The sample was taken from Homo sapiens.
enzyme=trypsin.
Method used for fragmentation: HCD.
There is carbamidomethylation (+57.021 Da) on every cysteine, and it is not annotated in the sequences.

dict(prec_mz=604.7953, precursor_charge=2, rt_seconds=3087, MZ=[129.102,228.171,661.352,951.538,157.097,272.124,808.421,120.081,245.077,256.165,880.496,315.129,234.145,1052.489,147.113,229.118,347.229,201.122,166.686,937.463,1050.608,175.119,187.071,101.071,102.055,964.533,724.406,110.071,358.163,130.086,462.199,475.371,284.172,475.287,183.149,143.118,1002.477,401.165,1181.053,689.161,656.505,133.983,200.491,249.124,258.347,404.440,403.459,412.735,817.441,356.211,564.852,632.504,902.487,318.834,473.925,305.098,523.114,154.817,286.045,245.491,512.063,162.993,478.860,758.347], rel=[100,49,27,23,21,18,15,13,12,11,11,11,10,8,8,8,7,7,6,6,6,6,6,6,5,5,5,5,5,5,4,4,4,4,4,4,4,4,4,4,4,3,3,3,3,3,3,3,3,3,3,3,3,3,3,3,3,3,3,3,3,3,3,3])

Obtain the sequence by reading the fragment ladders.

From precursor m/z 604.7953 and charge 2+, the neutral mass comes to 1207.576 Da.

y series, C-terminal residue first, counted from water plus a proton (19.018):
y1 147.113: +128.095 = K
y2 234.145: +87.032 = S
y3 347.229: +113.084 = L/I
y4 475.287: +128.058 = Q
y(n) 661.352: +186.065 = a gap that fits W, or A + D, or E + G (order open)
y(n) 808.421: +147.069 = F
y(n) 937.463: +129.042 = E
y(n) 1052.489: +115.026 = D
What remains between the final y ion and the whole peptide (MH+)? 156.09 = a gap that fits R, or G + V (order open)

From a start of one proton (1.007), the b ions read from the N-terminal end:
b(n) 157.097: +156.090 = a gap that fits R, or G + V (order open)
b(n) 272.124: +115.027 = D
b(n) 401.165: +129.041 = E

Together the steps give {156.090}DEF{186.065}QLSK, with each open stretch written as its mass. L is written for L/I.

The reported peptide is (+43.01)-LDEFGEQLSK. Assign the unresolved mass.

156.090 = (+43.01)-L (calculated 156.090)
186.065 = GE (calculated 186.064)
Its calculated mass is 1207.572 Da, and the precursor gives 1207.576.

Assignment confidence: confident, 99%
Fragment assignments: 101.071 (Q immonium), 102.055 (E immonium), 120.081 (F immonium), 129.102 (a1+), 130.086 (y1-NH3+), 147.113 (y1+), 157.097 (b1+), 187.071 (int(GE)), 201.122 (int(LS)), 234.145 (y2+), 245.077 (int(DE)), 272.124 (b2+), 315.129 (int(GEQ)), 347.229 (y3+), 401.165 (b3+), 462.199 (int(FGEQ)), 475.287 (y4+), 661.352 (y6+), 808.421 (y7+), 937.463 (y8+), 1052.489 (y9+)